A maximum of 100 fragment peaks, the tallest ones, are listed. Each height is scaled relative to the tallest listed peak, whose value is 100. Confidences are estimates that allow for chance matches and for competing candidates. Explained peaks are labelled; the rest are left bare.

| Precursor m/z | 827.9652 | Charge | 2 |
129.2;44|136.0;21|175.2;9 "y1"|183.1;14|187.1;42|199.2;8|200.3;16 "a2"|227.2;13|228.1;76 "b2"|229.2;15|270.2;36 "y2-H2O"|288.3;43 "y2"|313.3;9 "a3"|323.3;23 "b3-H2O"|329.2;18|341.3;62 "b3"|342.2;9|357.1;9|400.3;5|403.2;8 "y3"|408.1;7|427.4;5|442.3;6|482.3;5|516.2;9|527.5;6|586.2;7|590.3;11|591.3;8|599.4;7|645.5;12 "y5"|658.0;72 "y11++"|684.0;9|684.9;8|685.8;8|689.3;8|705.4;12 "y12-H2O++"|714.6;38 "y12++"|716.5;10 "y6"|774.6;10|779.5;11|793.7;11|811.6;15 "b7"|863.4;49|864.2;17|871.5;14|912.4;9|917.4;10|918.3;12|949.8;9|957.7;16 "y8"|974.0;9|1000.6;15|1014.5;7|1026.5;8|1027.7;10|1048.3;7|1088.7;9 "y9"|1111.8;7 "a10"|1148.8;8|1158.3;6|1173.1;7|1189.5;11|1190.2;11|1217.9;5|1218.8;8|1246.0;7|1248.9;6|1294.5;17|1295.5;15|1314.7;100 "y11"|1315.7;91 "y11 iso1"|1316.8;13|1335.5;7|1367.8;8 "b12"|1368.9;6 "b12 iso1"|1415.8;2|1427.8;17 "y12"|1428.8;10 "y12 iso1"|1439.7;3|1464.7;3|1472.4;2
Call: VKIPEMLQAEIDLR - 99%
Mods: none; Elemental formula: C73H127N19O22S; Mass error: +2.1 ppm; Intensity explained: 52%; Backbone bonds with an ion: 10 of 13; Protein's organism: Mus musculus; Neutral mass: 1653.916 Da; Order not shown by the fragments: V1-K2, P4-E5, E10-I11

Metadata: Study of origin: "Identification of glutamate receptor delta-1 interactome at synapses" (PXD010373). The sample comes from Mus musculus. The study maps proteins that bind the glutamate receptor delta-1 (GluD1) at developing synapses, to explain how it organises inhibitory synapses. GluD1 was immunoprecipitated from synaptic membrane fractions of postnatal day 15 mouse brains in three independent replicates, each compared with a control pull-down using total rabbit IgG. Experimental condition: strain: Swiss; material: brain synaptic membrane fraction; time: postnatal day 15; extract: immunoprecipitation, on-bead tryptic digest. The proteins underwent trypsin digestion. Acquired on Orbitrap Fusion Lumos with HCD. Low-resolution MS/MS; allow 0.5 m/z on fragment masses.